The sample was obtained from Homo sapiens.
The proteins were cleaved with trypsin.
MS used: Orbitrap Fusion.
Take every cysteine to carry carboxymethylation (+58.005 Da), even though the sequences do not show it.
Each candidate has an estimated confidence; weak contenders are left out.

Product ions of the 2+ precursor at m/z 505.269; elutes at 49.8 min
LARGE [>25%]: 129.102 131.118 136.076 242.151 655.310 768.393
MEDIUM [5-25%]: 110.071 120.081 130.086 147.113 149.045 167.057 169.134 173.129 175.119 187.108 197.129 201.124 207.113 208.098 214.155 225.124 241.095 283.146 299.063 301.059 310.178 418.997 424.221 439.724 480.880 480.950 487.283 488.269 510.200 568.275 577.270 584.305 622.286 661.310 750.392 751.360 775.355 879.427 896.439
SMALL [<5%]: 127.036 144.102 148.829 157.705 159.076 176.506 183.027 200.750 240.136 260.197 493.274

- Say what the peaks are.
  y1 +K 147.113; y2 +Y 310.178; y3 +N 424.221; y5 +GS 568.275; y6 +S 655.310; y7 +I 768.393; b2 +IQ 242.151; y1-H2O 129.102; y1-NH3 130.086; y7-NH3 751.360; y8-NH3 879.427; y8-H2O 2+ 439.724; b2-NH3 225.124; a2 214.155; internal-IS-CO 173.129; internal-IS 201.124; Y immonium 136.076

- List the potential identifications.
  IQISGSNYK (prob. 99%)